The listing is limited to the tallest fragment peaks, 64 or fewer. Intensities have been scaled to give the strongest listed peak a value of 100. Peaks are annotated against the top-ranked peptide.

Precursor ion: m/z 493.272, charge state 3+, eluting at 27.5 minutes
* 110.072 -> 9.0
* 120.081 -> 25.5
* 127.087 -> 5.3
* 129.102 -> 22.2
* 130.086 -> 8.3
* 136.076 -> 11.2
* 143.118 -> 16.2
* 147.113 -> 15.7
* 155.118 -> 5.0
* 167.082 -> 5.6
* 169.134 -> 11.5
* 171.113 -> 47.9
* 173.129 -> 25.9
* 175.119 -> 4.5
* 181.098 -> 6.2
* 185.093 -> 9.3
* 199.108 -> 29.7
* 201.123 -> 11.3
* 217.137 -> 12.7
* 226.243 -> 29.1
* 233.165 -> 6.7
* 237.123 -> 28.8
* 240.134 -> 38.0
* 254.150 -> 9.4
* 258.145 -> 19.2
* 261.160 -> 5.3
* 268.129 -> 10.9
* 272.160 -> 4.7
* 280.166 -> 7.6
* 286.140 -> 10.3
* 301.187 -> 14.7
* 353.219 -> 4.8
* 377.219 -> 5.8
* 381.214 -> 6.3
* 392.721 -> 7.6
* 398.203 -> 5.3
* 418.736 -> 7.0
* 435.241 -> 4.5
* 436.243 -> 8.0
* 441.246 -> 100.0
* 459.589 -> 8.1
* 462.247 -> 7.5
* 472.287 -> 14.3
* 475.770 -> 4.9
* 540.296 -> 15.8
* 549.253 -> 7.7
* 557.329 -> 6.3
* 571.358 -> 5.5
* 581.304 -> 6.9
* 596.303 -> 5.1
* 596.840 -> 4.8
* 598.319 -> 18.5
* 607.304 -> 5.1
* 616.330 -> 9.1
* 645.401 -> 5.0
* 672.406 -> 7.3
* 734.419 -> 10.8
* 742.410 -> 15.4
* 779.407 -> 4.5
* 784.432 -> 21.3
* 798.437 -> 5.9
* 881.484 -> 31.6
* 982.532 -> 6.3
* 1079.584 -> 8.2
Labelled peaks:
147.113 y1 +K
784.432 y6
392.721 y6++
881.484 y7 +P
441.246 y7++
982.532 y8 +T
1079.584 y9 +P
540.296 y9++
596.840 y10++ +L
459.589 y12+++ +PS
199.108 b2 +TP
286.140 b3 +S
129.102 y1-H2O
130.086 y1-NH3
181.098 b2-H2O
268.129 b3-H2O
381.214 b4-H2O
171.113 a2
258.145 a3
167.082 int(PS-H2O)
173.129 int(SL-CO)
185.093 int(PS)
201.123 int(SL)
Leading candidate: TPSLPTPPTRE(+57.02)PK
Chance of being right: 30%

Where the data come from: The biological source of the sample is Homo sapiens. Conditions of this sample: material: spinal cord. The sample was digested using trypsin. Tandem mass spectra were obtained on Orbitrap Exploris 480 by means of HCD fragmentation.